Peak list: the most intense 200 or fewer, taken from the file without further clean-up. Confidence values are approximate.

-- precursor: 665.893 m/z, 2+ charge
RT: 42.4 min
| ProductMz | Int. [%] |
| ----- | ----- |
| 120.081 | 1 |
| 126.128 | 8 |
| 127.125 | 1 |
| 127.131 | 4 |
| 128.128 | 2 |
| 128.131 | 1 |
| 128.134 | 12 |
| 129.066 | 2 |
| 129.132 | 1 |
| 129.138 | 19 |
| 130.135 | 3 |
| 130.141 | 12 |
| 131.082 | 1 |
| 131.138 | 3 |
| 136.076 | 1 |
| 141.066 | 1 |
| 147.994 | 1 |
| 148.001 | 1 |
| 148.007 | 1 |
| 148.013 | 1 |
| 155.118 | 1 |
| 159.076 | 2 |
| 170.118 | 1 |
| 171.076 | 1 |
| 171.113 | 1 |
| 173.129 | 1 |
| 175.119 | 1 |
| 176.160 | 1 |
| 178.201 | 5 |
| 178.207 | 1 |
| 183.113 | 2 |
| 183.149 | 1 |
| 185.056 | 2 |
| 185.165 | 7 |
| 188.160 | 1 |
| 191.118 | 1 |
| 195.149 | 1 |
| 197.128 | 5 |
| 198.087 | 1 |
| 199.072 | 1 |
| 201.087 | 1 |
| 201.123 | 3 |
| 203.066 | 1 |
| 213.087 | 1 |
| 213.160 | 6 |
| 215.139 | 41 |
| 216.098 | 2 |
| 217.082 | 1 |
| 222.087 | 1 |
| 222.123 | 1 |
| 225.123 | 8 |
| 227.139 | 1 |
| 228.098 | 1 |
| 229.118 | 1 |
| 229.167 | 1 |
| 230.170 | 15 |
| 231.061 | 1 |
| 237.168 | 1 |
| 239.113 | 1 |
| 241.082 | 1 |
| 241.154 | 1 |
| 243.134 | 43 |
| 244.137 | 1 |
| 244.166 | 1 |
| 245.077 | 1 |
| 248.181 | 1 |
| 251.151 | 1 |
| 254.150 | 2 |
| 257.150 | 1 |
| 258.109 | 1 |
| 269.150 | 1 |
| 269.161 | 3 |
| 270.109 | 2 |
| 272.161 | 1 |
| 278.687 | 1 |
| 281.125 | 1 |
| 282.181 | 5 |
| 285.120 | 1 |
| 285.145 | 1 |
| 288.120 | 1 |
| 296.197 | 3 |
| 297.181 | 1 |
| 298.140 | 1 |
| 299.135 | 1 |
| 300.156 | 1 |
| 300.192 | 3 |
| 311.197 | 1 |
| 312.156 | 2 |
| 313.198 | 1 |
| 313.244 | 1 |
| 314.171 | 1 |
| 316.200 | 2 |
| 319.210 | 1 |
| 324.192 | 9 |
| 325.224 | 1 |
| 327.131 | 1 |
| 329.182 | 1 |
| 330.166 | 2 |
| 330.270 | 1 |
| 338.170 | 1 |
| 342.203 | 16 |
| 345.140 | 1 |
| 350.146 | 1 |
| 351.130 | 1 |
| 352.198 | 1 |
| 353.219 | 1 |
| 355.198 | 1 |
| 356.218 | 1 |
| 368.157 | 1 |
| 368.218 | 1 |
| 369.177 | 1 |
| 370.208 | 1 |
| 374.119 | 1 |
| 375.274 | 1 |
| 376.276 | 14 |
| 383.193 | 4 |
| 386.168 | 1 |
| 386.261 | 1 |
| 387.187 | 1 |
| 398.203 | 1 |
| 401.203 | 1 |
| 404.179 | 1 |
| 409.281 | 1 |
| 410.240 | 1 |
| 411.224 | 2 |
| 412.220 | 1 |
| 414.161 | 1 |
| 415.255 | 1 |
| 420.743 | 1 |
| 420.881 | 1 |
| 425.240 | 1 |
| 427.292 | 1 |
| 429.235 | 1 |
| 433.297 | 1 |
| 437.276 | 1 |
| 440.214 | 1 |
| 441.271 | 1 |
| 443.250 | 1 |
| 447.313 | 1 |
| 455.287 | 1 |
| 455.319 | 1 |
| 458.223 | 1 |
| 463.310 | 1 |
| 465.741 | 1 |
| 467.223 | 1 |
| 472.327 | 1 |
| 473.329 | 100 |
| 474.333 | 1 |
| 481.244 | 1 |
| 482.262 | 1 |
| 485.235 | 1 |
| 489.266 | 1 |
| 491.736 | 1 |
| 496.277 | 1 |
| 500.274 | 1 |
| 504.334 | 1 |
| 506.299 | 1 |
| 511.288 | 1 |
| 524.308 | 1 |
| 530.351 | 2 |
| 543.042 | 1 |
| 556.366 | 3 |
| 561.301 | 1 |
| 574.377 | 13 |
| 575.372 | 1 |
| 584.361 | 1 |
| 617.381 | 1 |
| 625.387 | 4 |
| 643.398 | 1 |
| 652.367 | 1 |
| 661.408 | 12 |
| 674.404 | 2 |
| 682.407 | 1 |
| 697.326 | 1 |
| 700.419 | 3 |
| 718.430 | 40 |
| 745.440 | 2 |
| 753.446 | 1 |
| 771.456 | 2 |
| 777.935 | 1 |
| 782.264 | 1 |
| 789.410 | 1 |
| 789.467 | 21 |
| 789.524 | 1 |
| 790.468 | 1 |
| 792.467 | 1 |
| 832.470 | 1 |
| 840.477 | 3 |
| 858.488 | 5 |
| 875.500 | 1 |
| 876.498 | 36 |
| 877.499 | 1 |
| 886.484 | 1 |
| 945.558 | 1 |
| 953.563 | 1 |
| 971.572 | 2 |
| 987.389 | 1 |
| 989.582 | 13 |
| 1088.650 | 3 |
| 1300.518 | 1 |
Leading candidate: EIVLSAGSTPK(tmt), probability 99%
Modified residues: a TMT 6/10/11-plex tag on K11; Chemical formula: C56[13C]4H104N13[15N]O19; Bonds covered: 9 of 10; Source protein: Cytoplasmic dynein 1 heavy chain 1 (Dync1h1, Q9JHU4); Protein positions: 3911-3921; Species: Mus musculus
Matched peaks:
126.128 → tag reporter
127.125 → tag reporter
127.131 → tag reporter
128.128 → tag reporter
128.131 → tag reporter
128.134 → tag reporter
129.066 → internal AG
129.132 → tag reporter
129.138 → tag reporter
130.135 → tag reporter
130.141 → tag reporter
131.082 → internal SA-CO
131.138 → tag reporter
141.066 → internal SA-H2O
159.076 → internal SA
173.129 → internal LS-CO
183.113 → internal LS-H2O
185.165 → internal IV-CO
198.087 → internal SAG-H2O
201.123 → internal LS
213.160 → internal IV
215.139 → a2
216.098 → internal SAG
225.123 → b2-H2O
230.170 → cleaved tag
243.134 → b2
244.137 → b2 M+1
254.150 → internal LSA-H2O
272.161 → internal LSA
282.181 → internal VLS-H2O
300.192 → internal VLS
324.192 → b3-H2O
329.182 → internal LSAG
342.203 → b3
376.276 → y1
427.292 → a4
437.276 → b4-H2O
455.287 → b4
455.319 → y2-H2O
473.329 → y2
474.333 → y2 M+1
524.308 → b5-H2O
556.366 → y3-H2O
574.377 → y3
643.398 → y4-H2O
652.367 → b7-H2O
661.408 → y4
700.419 → y5-H2O
718.430 → y5
771.456 → y6-H2O
789.467 → y6
790.468 → y6 M+1
858.488 → y7-H2O
876.498 → y7
877.499 → y7 M+1
971.572 → y8-H2O
989.582 → y8
1088.650 → y9

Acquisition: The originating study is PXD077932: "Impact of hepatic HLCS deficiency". Species sampled: Mus musculus. The sample: run type: fraction series; material: liver; genotype: Hlcs floxed; time: 24 h fasted; tmt mix: eGFP-injected control and iCre-injected Hlcs liver knockout; fraction: 19. Digestion enzyme: trypsin. Precursors were fragmented using HCD; instrument: Orbitrap Fusion Lumos.